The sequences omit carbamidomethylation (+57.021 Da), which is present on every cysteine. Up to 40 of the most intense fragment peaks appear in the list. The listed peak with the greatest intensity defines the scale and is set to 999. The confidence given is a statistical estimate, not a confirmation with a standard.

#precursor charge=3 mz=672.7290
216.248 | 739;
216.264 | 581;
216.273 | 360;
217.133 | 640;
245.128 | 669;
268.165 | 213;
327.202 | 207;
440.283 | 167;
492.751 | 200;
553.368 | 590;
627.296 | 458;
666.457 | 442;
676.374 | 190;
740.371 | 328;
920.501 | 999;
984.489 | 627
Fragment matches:
- y5, 627.296
- y6, 740.371
- y8, 984.489
- y8^2+, 492.751
- b3, 327.202
- b4, 440.283
- b5, 553.368
- b6, 666.457
- y6-CH4SO, 676.374
- y8-CH4SO, 920.501
- int(PF-CO), 217.133
- int(PF), 245.128
- int(PVA), 268.165
Call: VVQIILPVAVPFIFTGM(+15.99)R
Confidence in the match: 0.90
Modified residues: oxidation on M17
Calculated monoisotopic mass: 2015.1642 Da
Explained intensity: 77%
Bonds covered: 7 of 17
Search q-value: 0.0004

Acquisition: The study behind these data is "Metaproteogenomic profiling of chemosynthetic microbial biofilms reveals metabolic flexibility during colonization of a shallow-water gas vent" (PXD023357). Conditions of this sample: organism: microbial mat metagenome (Epsilon- and Gammaproteobacteria); material: filamentous microbial biofilm; setting: shallow-water marine gas vent, about 3 m depth; extract: total protein, Laemmli buffer and urea, in-gel trypsin digest; method: label-free nanoLC-MS/MS, C18, Q Exactive HF, data-dependent acquisition. Proteolysis: trypsin.